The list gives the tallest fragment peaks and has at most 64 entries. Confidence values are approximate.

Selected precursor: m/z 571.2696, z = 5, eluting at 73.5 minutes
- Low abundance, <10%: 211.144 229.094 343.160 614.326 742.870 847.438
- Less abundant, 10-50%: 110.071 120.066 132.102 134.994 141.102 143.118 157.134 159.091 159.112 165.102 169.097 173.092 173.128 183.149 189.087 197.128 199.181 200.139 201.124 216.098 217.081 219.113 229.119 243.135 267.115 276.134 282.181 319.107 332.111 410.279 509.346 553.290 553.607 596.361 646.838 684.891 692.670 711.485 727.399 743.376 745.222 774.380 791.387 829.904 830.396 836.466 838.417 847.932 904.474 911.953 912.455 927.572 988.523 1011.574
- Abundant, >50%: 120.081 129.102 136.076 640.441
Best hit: DLNYMVYMFQYDSTHGKFHGTVKA, probable
Formula: C130H186N32O37S2
Theoretical neutral mass: 2851.3098 Da
Intensity explained: 32%
From protein: Glyceraldehyde-3-phosphate dehydrogenase (GAPDH, P04406)
Taxon: Homo sapiens
Measured neutral mass: 2851.312 Da
Assigned peaks:
m/z 110.071: imm. H
m/z 120.081: imm. F
m/z 136.076: imm. Y
m/z 159.112: y3^2+
m/z 200.139: y2-H2O
m/z 201.124: a2
m/z 229.119: b2
m/z 343.160: b3
m/z 774.380: y14^2+
m/z 829.904: y15-NH3^2+
m/z 838.417: y15^2+
m/z 911.953: y16^2+
m/z 912.455: y16^2+ isotope

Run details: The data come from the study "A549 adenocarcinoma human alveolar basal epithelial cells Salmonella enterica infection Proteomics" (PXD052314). Species in the dataset: Escherichia coli and Homo sapiens. Sample details: strain: A549; material: cells. These are peptides measured without any protease digest. Note that the data were acquired on Orbitrap Exploris 480 with HCD fragmentation.